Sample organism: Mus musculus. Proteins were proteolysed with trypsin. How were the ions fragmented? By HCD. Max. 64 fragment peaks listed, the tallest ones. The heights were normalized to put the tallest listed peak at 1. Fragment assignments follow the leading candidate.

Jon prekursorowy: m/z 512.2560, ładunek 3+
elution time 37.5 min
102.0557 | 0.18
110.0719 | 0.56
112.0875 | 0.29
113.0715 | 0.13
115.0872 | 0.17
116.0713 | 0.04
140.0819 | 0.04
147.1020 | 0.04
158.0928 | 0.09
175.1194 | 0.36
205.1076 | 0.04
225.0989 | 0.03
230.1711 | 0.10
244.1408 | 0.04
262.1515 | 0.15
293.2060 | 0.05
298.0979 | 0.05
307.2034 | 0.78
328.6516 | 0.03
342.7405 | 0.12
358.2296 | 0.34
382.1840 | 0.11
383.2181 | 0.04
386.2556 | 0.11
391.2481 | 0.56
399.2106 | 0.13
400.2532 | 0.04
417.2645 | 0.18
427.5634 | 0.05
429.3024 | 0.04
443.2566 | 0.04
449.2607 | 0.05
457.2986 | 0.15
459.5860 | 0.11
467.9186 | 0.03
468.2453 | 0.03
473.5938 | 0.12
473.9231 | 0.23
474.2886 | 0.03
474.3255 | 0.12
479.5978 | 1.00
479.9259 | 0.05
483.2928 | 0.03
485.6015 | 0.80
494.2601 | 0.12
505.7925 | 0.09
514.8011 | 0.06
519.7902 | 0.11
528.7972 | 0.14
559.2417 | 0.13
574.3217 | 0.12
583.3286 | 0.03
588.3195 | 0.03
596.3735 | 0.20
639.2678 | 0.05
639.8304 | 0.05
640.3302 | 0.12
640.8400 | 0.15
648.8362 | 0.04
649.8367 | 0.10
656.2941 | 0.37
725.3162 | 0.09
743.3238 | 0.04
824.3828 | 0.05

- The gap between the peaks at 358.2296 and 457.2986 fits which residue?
  The spacing of 99.0690 matches valine (V), whose residue mass is 99.0684.

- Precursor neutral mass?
  Computed: 1533.746 Da. Method: (m/z − 1.00728) × 3.

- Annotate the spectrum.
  {"110.0719": "immonium H", "112.0875": "immonium R-NH3", "158.0928": "y1-NH3+", "175.1194": "y1+", "225.0989": "int(HS)", "230.1711": "whole tag", "244.1408": "y2-H2O+", "262.1515": "y2+", "298.0979": "int(C[Carbamidomethyl]H)", "307.2034": "b3++", "328.6516": "y5++", "358.2296": "b1+", "382.1840": "y3-NH3+", "391.2481": "b5-H3PO4++", "399.2106": "y3+", "429.3024": "a2+", "457.2986": "b2+", "479.5978": "precursor-H3PO4+++", "519.7902": "b7-H3PO4++", "559.2417": "y4+", "588.3195": "b8-H3PO4++", "596.3735": "b3-NH3+", "639.2678": "y5-NH3+", "656.2941": "y5+", "725.3162": "y6-H3PO4+", "824.3828": "y7-H3PO4+"}

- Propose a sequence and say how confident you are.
  [TMT6plex]-QVRVS[Phospho]PC[Carbamidomethyl]HSR
ID confidence: very high, 99%

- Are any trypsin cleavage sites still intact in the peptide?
  missed=1; after R3.